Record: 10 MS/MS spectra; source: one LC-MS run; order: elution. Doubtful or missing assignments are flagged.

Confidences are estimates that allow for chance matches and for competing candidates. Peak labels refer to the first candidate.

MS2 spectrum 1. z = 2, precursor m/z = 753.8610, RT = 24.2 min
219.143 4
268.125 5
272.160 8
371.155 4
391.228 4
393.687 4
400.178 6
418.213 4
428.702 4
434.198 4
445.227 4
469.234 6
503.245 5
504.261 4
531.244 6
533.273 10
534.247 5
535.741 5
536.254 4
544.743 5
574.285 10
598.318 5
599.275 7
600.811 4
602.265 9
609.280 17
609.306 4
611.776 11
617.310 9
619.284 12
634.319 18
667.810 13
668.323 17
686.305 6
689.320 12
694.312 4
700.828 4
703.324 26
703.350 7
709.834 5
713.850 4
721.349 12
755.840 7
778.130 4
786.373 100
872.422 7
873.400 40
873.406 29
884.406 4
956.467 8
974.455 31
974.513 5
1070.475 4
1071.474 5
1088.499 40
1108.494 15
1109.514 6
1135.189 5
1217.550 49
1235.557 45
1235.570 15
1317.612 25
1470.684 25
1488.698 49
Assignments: 689.32 [y6]; 786.37 [y7]; 393.69 [y7^2]; 873.41 [y8]; 974.46 [y9]; 1088.50 [y10]; 544.74 [y10^2]; 1235.57 [y11]; 667.81 [y12^2]; 272.16 [b3]; 533.27 [b5]; 634.32 [b6]; 721.35 [b7]; 428.70 [y8-NH3^2]; 1070.48 [y10-H2O]; 1071.47 [y10-NH3]; 535.74 [y10-H2O^2]; 1217.55 [y11-H2O]; 609.28 [y11-H2O^2]; 1317.61 [y12-NH3]; 709.83 [y13-NH3^2]; 703.35 [b7-H2O]; 872.42 [b9-NH3]; 371.16 [SPAD internal]
Call: ATVFNTSPADQAQ(deam)R, toss-up, 45%; or ATVFNTSPADQ(deam)AQR, toss-up, 45%
Positional isomers that this scan does not fully resolve.
From protein: 1-(5-phosphoribosyl)-5-[(5-phosphoribosylamino)methylideneamino] imidazole-4-carboxamide isomerase (hisA, Q9A230)

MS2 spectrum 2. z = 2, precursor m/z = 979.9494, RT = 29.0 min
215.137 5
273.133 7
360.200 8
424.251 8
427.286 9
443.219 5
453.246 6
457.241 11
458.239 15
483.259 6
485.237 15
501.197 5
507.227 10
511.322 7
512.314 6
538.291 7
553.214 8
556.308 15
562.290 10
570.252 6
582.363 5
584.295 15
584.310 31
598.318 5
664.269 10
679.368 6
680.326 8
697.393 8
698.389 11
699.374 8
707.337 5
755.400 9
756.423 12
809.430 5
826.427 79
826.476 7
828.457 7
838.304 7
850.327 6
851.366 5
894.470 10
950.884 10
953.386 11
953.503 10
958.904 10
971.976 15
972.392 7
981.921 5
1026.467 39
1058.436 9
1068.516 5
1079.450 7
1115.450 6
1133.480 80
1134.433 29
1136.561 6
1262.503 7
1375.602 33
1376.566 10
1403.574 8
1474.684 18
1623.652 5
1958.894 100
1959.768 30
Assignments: 1133.48 [y11]; 1262.50 [y12]; 1375.60 [y13]; 1474.68 [y14]; 485.24 [b6]; 584.31 [b7]; 697.39 [b8]; 826.43 [b9]; 1115.45 [y11-H2O]; 679.37 [b8-H2O]; 457.24 [a6]; 1958.89 [prec]
Call: DGAGAIVLEPGEGEGTTDDR, toss-up, 60%; or something else, toss-up, 40%

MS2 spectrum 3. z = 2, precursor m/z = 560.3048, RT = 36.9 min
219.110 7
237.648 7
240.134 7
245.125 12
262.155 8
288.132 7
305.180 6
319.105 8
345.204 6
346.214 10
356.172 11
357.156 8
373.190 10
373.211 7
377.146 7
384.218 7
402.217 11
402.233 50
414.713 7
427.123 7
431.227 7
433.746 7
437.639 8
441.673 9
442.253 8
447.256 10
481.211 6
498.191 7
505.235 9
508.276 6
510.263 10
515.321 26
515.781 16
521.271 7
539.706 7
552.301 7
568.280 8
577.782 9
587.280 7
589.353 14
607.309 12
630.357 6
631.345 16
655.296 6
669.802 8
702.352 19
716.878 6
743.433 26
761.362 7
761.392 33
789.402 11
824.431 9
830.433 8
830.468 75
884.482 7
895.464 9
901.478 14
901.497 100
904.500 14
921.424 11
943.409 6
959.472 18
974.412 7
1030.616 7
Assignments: 305.18 [y3]; 402.23 [y4]; 515.32 [y5]; 630.36 [y6]; 743.43 [y7]; 830.47 [y8]; 901.50 [y9]; 219.11 [b2]; 384.22 [y4-H2O]; 884.48 [y9-NH3]; 442.25 [y9-H2O^2]; 515.78 [y10-H2O^2]; 587.28 [b6-H2O]; 262.16 [a3]
Call: AFASLDLPGTK, near certain, 99%
Elemental formula: C51H82N12O16
Share of listed intensity explained: 42%
From protein: GT1-family glycosyltransferase (CCNA_03455, A0A0H3CEZ7)

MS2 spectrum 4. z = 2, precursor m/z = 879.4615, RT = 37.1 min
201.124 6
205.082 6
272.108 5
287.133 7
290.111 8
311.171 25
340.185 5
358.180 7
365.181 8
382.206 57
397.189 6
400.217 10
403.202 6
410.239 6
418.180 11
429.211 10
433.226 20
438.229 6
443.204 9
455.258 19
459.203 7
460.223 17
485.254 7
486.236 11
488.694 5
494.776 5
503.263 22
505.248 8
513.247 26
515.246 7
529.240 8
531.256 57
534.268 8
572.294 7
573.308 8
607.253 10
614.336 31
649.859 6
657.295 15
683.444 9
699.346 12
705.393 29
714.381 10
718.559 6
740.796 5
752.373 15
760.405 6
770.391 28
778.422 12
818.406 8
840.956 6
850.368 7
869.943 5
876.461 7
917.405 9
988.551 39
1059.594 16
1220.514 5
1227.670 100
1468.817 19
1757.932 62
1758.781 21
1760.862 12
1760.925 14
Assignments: 705.39 [y6]; 988.55 [y9]; 494.78 [y9^2]; 1059.59 [y10]; 1227.67 [y12]; 614.34 [y12^2]; 649.86 [y13^2]; 1468.82 [y15]; 778.42 [y16^2]; 290.11 [b3]; 403.20 [b4]; 460.22 [b5]; 531.26 [b6]; 699.35 [b8]; 770.39 [b9]; 272.11 [b3-H2O]; 513.25 [b6-H2O]; 752.37 [b9-H2O]; 503.26 [a6]; 1757.93 [prec]; 201.12 [SL internal]; 311.17 [APAA internal]
Call: AMSLGAPAAPVSPQYGLK, very likely, 90%
Elemental formula: C79H128N20O23S
Share of listed intensity explained: 57%
From protein: Feruloyl-CoA synthetase (CCNA_00395, A0A0H3C4G9)

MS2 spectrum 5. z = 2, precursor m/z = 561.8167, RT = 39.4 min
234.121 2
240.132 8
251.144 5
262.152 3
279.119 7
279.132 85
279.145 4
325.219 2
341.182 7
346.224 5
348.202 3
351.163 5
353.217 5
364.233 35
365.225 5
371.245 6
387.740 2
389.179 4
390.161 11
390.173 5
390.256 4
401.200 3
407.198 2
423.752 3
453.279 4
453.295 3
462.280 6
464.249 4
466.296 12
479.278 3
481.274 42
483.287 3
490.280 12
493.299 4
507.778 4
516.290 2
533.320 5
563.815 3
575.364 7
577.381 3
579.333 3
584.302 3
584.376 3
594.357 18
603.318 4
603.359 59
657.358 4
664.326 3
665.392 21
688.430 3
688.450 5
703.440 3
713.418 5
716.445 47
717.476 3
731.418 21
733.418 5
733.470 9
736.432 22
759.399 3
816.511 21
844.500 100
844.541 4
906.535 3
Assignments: 279.13 [y2]; 407.20 [y3]; 759.40 [y7]; 364.23 [b3]; 603.36 [b6]; 716.45 [b7]; 844.50 [b8]; 389.18 [y3-H2O]; 390.16 [y3-NH3]; 346.22 [b3-H2O]; 462.28 [b9-H2O^2]; 575.36 [a6]; 688.45 [a7]; 816.51 [a8]; 240.13 [PAA internal]; 348.20 [HIP internal]; 353.22 [IPAA internal]; 481.27 [PAALQ internal]
Call: IHIPAALQPY, toss-up, 60%; or something else, toss-up, 40%

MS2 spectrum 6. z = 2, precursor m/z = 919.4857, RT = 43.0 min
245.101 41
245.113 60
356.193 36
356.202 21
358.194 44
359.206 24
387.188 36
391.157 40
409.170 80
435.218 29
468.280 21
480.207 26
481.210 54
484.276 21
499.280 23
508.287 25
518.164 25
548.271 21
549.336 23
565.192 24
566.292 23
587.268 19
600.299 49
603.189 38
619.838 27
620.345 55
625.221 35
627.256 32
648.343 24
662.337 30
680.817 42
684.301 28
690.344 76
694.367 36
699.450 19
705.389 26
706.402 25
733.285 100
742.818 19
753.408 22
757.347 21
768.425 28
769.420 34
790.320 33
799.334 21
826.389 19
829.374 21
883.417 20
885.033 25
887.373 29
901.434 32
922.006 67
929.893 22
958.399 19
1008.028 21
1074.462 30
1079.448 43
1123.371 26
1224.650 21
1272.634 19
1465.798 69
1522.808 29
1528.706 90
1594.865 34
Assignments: 245.11 [y2]; 600.30 [y7]; 468.28 [b5]; 1465.80 [b16]; 1522.81 [b17]; 549.34 [b6-H2O]
Call: LPGVTVTSAGNQIGLGGAPE, very likely, 85%; or something else, long shot, 15%
Elemental formula: C79H132N22O28
Share of listed intensity explained: 12%
From protein: TonB-dependent outer membrane receptor (CCNA_01034, A0A0H3C8G9)

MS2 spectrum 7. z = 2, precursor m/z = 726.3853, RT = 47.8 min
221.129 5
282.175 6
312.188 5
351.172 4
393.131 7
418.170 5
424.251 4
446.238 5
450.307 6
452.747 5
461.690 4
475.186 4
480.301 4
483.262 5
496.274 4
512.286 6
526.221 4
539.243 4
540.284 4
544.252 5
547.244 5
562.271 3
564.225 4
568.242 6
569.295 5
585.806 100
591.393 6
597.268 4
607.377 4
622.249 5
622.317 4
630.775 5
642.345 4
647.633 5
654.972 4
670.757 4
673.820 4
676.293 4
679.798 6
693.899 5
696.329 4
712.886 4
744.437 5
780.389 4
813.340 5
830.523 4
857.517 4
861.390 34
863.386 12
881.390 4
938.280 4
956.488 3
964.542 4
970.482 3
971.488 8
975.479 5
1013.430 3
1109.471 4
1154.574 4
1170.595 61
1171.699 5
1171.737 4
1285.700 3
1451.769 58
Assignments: 564.23 [y4]; 861.39 [y7]; 1170.60 [y10]; 585.81 [y10^2]; 642.35 [y11^2]; 591.39 [b6]; 1285.70 [b12-NH3]; 1451.77 [prec]
Call: APIPVLPTVHYNM, toss-up, 40%; or something else, toss-up, 60%

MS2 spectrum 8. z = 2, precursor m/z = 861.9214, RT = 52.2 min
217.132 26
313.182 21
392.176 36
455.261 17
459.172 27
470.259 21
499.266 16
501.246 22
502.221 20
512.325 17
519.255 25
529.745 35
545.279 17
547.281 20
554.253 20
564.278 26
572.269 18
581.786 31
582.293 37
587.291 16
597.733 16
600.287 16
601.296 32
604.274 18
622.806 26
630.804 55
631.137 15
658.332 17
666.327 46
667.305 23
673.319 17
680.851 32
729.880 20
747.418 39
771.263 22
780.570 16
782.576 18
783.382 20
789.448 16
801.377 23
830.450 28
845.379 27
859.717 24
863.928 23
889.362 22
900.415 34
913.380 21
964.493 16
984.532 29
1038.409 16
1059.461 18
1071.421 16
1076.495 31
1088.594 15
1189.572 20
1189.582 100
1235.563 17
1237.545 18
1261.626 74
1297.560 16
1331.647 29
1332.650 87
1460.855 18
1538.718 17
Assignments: 1332.65 [y14]; 519.26 [b5]; 1076.50 [b11]; 1189.58 [b12]; 1331.65 [b14]; 501.25 [b5-H2O]; 502.22 [b5-NH3]; 601.30 [b6-NH3]; 900.42 [b9-H2O]; 1059.46 [b11-NH3]
Call: IYNGAVDNATGIAAMLE, likely, 65%; or something else, long shot, 35%

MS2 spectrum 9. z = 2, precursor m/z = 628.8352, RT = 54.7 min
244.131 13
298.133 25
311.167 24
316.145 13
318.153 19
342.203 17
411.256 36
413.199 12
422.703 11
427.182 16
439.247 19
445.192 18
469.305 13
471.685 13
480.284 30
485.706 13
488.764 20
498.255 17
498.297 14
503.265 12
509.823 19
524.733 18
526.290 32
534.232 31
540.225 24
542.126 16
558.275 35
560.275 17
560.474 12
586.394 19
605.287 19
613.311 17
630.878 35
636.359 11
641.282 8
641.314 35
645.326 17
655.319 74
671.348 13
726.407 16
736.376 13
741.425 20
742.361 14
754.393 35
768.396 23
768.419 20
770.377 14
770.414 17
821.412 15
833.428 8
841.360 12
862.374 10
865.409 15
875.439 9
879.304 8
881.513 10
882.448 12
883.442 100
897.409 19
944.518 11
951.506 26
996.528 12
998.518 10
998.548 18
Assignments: 503.27 [y4]; 439.25 [b4]; 526.29 [b5]; 641.31 [b6]; 754.39 [b7]; 883.44 [b8]; 996.53 [b9]; 736.38 [b7-H2O]; 726.41 [a7]; 445.19 [SDLE internal]; 469.31 [LEII internal]
Call: IDPISDLEIIE, likely, 75%; or IDPLSDLEIIE, long shot, 25%
The sequence fits with Ile and with Leu.

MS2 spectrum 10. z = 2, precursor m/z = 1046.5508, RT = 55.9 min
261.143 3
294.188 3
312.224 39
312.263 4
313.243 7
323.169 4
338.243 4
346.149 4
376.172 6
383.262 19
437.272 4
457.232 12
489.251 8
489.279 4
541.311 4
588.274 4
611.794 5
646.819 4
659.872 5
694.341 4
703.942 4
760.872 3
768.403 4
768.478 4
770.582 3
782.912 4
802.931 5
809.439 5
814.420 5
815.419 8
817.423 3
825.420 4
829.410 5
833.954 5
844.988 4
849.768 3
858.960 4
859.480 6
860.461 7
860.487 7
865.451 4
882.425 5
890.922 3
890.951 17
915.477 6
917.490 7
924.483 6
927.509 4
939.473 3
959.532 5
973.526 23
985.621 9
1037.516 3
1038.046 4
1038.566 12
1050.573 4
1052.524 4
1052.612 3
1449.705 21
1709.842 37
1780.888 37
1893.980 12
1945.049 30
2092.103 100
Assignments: 261.14 [y2]; 376.17 [y3]; 489.25 [y4]; 915.48 [y8]; 1052.52 [y9]; 1709.84 [y15]; 1780.89 [y16]; 890.95 [y16^2]; 1893.98 [y17]; 312.22 [b3]; 383.26 [b4]; 814.42 [b8]; 927.51 [b9]; 858.96 [b16^2]; 1945.05 [b18]; 1038.05 [prec-NH3^2]; 2092.10 [prec]; 457.23 [IDLD internal]
Call: VVLAPSC(cam)SLLHTPIDLDLE, near certain, 99%
Elemental formula: C93H154N22O30S
Share of listed intensity explained: 58%
From protein: 5-methyltetrahydropteroyltriglutamate--homocysteine methyltransferase (metE, Q9AAW1)

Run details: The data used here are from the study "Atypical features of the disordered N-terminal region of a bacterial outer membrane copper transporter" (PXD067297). Species of origin: Caulobacter vibrioides NA1000. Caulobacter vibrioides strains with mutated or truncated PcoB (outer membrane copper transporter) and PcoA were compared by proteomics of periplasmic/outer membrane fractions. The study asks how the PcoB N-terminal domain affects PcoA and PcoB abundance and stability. Proteins were digested with trypsin. Tandem mass spectra were obtained on timsTOF Pro.